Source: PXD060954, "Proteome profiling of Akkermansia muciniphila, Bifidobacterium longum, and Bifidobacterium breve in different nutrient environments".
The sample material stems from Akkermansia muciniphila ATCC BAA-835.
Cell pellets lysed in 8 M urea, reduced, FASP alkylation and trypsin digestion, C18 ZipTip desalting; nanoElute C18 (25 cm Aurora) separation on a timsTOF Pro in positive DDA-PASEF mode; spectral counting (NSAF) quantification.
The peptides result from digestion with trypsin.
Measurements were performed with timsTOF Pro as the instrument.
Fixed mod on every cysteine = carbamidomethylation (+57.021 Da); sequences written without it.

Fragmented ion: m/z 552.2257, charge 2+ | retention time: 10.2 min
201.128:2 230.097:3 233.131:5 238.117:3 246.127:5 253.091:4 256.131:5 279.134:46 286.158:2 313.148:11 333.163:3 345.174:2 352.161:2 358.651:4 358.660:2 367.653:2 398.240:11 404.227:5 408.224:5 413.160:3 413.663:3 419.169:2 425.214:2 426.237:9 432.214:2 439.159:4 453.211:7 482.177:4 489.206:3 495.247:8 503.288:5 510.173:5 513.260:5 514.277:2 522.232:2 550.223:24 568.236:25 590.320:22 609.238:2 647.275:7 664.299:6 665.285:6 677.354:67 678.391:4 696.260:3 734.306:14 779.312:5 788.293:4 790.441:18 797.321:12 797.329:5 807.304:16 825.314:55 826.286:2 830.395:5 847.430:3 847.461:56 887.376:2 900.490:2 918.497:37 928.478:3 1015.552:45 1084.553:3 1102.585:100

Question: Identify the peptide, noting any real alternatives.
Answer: ESVHDPCPY (0.99)

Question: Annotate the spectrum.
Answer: 825.31 = b7, 279.13 = y2, 568.24 = b5, 550.22 = b5-H2O, 807.30 = b7-H2O, 797.32 = a7, 453.21 = b4, 647.28 = b6-H2O, 665.29 = b6, 510.17 = internal-HDPC, 788.29 = y6, 439.16 = y3, 413.16 = b7++, 352.16 = internal-VHD, 887.38 = y7, 425.21 = a4

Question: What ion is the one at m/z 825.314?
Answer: The m/z 825.314 peak is b7, meaning the first 7 residues (ESVHDPC), charge 1+.